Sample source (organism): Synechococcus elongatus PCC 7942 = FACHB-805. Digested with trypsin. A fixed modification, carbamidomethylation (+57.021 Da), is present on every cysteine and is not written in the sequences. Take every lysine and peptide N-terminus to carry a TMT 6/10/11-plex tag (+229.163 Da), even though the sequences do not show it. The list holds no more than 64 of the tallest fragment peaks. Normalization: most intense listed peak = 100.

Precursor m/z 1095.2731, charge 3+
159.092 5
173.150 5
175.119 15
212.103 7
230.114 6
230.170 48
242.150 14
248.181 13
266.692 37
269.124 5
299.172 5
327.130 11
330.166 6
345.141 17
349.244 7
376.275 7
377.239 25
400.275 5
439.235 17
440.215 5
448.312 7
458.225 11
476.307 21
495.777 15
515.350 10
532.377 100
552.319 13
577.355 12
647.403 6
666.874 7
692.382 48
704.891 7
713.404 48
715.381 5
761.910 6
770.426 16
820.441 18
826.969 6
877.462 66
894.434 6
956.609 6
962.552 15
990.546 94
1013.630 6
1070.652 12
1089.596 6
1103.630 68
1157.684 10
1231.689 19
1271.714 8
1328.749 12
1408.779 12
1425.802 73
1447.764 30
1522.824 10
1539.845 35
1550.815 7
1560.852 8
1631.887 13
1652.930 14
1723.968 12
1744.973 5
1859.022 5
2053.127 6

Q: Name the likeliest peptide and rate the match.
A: FVTDQGLIQTDIAINPGNSGGPVLDKR
Certainty: near certain, 99%

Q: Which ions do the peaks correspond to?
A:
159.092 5 none
173.150 5 none
175.119 15 y1
212.103 7 internal NP
230.114 6 internal QT
230.170 48 whole tag
242.150 14 internal IQ
248.181 13 none
266.692 37 y2^2+
269.124 5 internal NPG
299.172 5 internal QGL
327.130 11 internal TDQ-H2O
330.166 6 internal TDI
345.141 17 internal TDQ
349.244 7 a1
376.275 7 none
377.239 25 b1
400.275 5 none
439.235 17 none
440.215 5 none
448.312 7 a2
458.225 11 internal IQTD
476.307 21 b2
495.777 15 none
515.350 10 y2-NH3
532.377 100 y2
552.319 13 none
577.355 12 b3
647.403 6 y3
666.874 7 none
692.382 48 b4
704.891 7 y12-NH3^2+
713.404 48 y12^2+
715.381 5 none
761.910 6 y13-NH3^2+
770.426 16 y13^2+
820.441 18 b5
826.969 6 y14^2+
877.462 66 b6
894.434 6 none
956.609 6 y6
962.552 15 a7
990.546 94 b7
1013.630 6 y7
1070.652 12 y8
1089.596 6 precursor-NH3^3+
1103.630 68 b8
1157.684 10 y9
1231.689 19 b9
1271.714 8 none
1328.749 12 y11
1408.779 12 y12-NH3
1425.802 73 y12
1447.764 30 b11
1522.824 10 y13-NH3
1539.845 35 y13
1550.815 7 none
1560.852 8 b12
1631.887 13 b13
1652.930 14 y14
1723.968 12 y15
1744.973 5 b14
1859.022 5 b15
2053.127 6 y18

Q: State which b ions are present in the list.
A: b1, b2, b3, b4, b5, b6, b7, b8, b9, b11, b12, b13, b14 and b15.

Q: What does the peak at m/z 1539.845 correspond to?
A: m/z 1539.845, ion y13, the last 13 residues (NPGNSGGPVLDKR), charge 1+.

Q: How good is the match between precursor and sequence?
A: The m/z calculates to 1095.2732, so the error is -0.1 ppm.